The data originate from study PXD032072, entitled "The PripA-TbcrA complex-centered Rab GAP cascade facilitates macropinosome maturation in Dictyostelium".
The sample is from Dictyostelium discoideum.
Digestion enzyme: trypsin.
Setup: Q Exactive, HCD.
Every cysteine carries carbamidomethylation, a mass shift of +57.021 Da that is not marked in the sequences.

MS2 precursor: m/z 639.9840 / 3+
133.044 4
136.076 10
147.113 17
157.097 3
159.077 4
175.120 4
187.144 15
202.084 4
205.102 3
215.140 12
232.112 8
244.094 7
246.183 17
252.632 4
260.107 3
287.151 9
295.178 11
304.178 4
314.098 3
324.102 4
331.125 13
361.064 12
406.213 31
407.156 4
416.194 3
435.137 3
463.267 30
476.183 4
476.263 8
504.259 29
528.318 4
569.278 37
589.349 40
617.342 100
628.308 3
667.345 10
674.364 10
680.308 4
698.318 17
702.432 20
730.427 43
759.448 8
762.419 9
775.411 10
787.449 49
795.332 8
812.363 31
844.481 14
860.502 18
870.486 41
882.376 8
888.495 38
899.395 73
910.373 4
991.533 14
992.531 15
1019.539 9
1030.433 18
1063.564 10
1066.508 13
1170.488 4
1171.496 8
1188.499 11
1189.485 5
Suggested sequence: FREAIIGTMSNEYCVK
Conf.: firm, 99%
Not ruled out: none
Calculated monoisotopic mass: 1916.9125 Da
Matched intensity: 77%
Bond coverage: 13 of 15
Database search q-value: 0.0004
Source protein: PH domain-containing protein DDB_G0275795 (DDB_G0275795, Q1ZXL0)
Residues: 730-745
Neutral mass: 1916.930 Da
Order not shown by the fragments: F1-R2, E3-A4
Fragment matches: 133.044 = imm C(cam) | 136.076 = imm Y | 147.113 = y1 | 159.077 = internal GT | 202.084 = internal SN | 232.112 = internal CV-CO | 244.094 = internal NE | 246.183 = y2 | 252.632 = b4++ | 260.107 = internal CV | 287.151 = b2-NH3 | 304.178 = b2 | 324.102 = internal YC | 331.125 = internal SNE | 406.213 = y3 | 407.156 = internal NEY | 416.194 = b3-NH3 | 476.263 = a4 | 504.259 = b4 | 569.278 = y4 | 589.349 = a5 | 617.342 = b5 | 680.308 = y5-H2O | 698.318 = y5 | 702.432 = a6 | 730.427 = b6 | 759.448 = a7 | 787.449 = b7 | 795.332 = y6-NH3 | 812.363 = y6 | 860.502 = a8 | 870.486 = b8-H2O | 882.376 = y7-NH3 | 888.495 = b8 | 899.395 = y7 | 1019.539 = b9 | 1030.433 = y8 | 1170.488 = y10-H2O | 1188.499 = y10